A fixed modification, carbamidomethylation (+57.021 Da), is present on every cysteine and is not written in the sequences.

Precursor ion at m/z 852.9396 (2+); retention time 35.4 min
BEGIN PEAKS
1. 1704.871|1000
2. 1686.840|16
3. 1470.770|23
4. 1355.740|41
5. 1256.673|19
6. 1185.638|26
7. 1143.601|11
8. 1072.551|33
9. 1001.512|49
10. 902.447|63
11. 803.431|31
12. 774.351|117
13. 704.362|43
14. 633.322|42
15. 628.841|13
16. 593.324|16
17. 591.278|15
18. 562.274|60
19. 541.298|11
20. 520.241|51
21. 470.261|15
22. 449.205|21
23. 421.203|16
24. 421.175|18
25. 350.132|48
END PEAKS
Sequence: AYDVALAVKPDWSNR, high, 99%
Mods: none; Formula: C77H117N21O23; Calculated monoisotopic mass: 1703.8631 Da; Mass error: +0.9 ppm; Bonds covered: 9 of 14
Fragment assignments: [(350.132, "b3"), (449.205, "b4"), (520.241, "b5"), (562.274, "y4"), (593.324, "y10++"), (628.841, "y11++"), (633.322, "b6"), (704.362, "b7"), (774.351, "y6"), (803.431, "b8"), (902.447, "y7"), (1001.512, "y8"), (1072.551, "y9"), (1143.601, "b11"), (1185.638, "y10"), (1256.673, "y11"), (1355.740, "y12"), (1470.770, "y13"), (1704.871, "prec")]

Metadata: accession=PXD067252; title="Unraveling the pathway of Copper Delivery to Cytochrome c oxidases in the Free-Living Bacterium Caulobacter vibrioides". The sample was sourced from Caulobacter vibrioides NA1000. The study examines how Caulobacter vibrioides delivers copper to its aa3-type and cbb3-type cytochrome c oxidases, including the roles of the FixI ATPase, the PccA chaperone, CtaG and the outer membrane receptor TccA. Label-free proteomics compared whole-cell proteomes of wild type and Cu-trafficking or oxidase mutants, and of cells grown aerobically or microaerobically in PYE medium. Conditions of this sample: strain: NA1000; material: whole cells. Digest: trypsin. Data acquired on timsTOF Pro.